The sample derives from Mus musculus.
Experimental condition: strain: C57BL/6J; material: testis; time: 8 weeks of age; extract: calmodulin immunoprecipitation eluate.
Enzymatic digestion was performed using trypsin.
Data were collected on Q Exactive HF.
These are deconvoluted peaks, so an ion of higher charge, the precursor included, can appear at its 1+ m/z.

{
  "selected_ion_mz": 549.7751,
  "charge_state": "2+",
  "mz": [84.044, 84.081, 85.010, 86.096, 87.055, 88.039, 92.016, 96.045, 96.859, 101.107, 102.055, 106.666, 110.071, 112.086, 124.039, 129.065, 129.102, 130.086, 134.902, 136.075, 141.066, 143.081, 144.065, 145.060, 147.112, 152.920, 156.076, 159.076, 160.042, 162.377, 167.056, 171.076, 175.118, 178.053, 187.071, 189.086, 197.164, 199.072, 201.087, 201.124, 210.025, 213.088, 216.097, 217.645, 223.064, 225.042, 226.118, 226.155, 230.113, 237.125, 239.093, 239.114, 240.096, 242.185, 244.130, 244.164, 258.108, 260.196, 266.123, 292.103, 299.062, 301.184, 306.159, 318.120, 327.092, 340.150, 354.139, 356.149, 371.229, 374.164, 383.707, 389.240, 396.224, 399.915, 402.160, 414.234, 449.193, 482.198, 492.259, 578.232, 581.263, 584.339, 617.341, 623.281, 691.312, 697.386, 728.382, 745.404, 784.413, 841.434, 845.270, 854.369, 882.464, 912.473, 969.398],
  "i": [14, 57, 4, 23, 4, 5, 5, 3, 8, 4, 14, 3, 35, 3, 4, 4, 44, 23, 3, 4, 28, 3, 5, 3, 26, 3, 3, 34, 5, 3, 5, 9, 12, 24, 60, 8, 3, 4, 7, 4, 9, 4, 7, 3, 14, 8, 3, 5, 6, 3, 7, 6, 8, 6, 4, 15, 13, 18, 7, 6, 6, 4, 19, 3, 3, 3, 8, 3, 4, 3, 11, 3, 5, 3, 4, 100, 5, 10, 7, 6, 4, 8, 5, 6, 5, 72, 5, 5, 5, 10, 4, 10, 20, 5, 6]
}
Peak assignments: imm. K-NH3 (84.081); y1-H2O (129.102); imm. H (110.071); y1 (147.112); y1-NH3 (130.086); imm. L/I (86.096); y7 (882.464); y2 (260.196); imm. E (102.055); imm. E-H2O (84.044); b4 (482.198); a2 (189.086); b3 (354.139); y8++ (492.259); y2-H2O (242.185); y6-NH3 (728.382); y5 (617.341); a1 (88.039); y6 (745.404); b5 (581.263); y3-H2O (371.229); imm. K (101.107); b2-H2O (199.072); y3 (389.240)
Possible identities: {"DTHQVEELK": "firm, 99%"}
Mods: none | Molecular formula: C46H75N13O18 | Monoisotopic mass: 1097.5353 Da | Bond coverage: 8 of 8 | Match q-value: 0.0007 | From protein: Cingulin (Cgn, P59242) | Position in protein: 611-619 | Organism: Mus musculus | Observed mass: 1097.536 Da